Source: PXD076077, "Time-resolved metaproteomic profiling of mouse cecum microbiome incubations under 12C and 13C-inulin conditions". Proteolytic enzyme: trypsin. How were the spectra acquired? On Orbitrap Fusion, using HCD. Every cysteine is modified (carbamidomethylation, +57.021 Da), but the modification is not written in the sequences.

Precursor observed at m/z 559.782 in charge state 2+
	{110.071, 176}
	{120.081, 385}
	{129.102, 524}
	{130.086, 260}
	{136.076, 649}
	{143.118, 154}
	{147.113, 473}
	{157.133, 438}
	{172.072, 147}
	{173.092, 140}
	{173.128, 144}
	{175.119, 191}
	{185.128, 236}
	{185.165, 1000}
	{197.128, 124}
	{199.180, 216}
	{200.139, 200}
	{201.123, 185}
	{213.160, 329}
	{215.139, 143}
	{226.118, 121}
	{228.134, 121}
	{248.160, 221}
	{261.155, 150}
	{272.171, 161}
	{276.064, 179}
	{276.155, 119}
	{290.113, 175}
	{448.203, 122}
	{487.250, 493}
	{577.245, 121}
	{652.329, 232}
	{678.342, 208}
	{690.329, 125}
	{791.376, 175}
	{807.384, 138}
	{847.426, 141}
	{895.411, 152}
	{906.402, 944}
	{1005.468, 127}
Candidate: LVDTLEGDEK (99%)
Modified residues: none | Chemical formula: C47H79N11O20 | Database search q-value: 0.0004
Labelled peaks:
y1	147.113
y2	276.155
y4	448.203
y5	577.245
y6	690.329
y7	791.376
y8	906.402
y9	1005.468
b2	213.160
y1-18	129.102
y1-17	130.086
a2	185.165